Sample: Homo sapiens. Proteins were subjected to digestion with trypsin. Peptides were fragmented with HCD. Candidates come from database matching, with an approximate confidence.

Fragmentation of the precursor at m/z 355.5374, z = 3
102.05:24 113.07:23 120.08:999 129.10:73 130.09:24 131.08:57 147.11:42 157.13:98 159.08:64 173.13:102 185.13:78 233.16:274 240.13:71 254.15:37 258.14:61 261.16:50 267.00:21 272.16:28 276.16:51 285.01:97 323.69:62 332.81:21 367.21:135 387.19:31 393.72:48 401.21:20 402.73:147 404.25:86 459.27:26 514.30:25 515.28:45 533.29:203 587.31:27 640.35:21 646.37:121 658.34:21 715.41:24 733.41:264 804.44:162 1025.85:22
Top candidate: FIASIEKEK
Match probability: 99%
Could also be: none
Elemental formula: C49H81N11O15; Theoretical neutral mass: 1063.5914 Da; Precursor mass error: -0.9 ppm; Intensity explained: 88%; Cleavages seen: 8 of 8; Measured neutral mass: 1063.590 Da
Ions assigned: [(102.05, "imm. E"), (120.08, "imm. F"), (129.10, "y1-H2O"), (130.09, "y1-NH3"), (131.08, "int. AS-CO"), (147.11, "y1"), (157.13, "int. IA-CO"), (159.08, "int. AS"), (185.13, "int. IA"), (233.16, "a2"), (254.15, "int. IAS-H2O"), (258.14, "y2-H2O"), (261.16, "b2"), (272.16, "int. IAS"), (276.16, "y2"), (323.69, "y5++"), (367.21, "y6++"), (387.19, "int. EKE"), (393.72, "y7-H2O++"), (402.73, "y7++"), (404.25, "y3"), (459.27, "y8++"), (514.30, "b5-H2O"), (515.28, "y4-H2O"), (533.29, "y4"), (646.37, "y5"), (733.41, "y6"), (804.44, "y7")]